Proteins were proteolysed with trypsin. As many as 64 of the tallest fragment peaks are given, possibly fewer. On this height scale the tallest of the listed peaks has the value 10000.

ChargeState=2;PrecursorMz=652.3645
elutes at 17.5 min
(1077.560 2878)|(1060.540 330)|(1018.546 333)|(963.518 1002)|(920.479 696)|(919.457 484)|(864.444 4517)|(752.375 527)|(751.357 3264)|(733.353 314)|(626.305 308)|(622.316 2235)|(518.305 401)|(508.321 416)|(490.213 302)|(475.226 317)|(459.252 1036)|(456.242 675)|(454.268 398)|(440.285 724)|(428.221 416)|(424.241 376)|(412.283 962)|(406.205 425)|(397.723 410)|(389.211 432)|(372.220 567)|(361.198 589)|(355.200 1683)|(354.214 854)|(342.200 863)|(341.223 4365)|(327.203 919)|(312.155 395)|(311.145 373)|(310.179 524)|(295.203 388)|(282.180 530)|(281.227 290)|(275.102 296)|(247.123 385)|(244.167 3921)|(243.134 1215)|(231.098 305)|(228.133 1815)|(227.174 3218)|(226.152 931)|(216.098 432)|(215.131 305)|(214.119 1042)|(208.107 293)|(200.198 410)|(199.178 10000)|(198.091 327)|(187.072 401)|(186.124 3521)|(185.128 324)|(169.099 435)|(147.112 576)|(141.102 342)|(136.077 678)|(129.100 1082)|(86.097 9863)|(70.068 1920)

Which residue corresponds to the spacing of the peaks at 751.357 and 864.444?
They sit 113.087 apart, and that matches leucine or isoleucine (L/I) (residue mass 113.084).

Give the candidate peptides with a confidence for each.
{"LINVLEYSQPK": "very strong, 99%"}

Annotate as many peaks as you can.
199.178 = a2 | 86.097 = immonium L/I | 864.444 = y7 | 341.223 = b3 | 244.167 = y2 | 186.124 = int(NV-CO) | 751.357 = y6 | 227.174 = b2 | 1077.560 = y9 | 622.316 = y5 | 70.068 = immonium P | 228.133 = int(IN) | 355.200 = y3-NH3 | 243.134 = int(LE) | 129.100 = y1-H2O | 214.119 = int(NV) | 459.252 = y4 | 963.518 = y8 | 226.152 = y2-H2O | 327.203 = int(INV) | 342.200 = int(VLE) | 354.214 = y3-H2O | 440.285 = b4 | 136.077 = immonium Y | 456.242 = int(NVLE) | 147.112 = y1 | 372.220 = y3 | 216.098 = int(SQ) | 1060.540 = b9 | 198.091 = int(SQ-H2O) | 733.353 = y6-H2O

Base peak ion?
The signal at m/z 199.178 is annotated a2: the first 2 residues (LI), charge 1+, minus CO.

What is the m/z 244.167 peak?
m/z 244.167: y2, the last 2 residues (PK), charge 1+.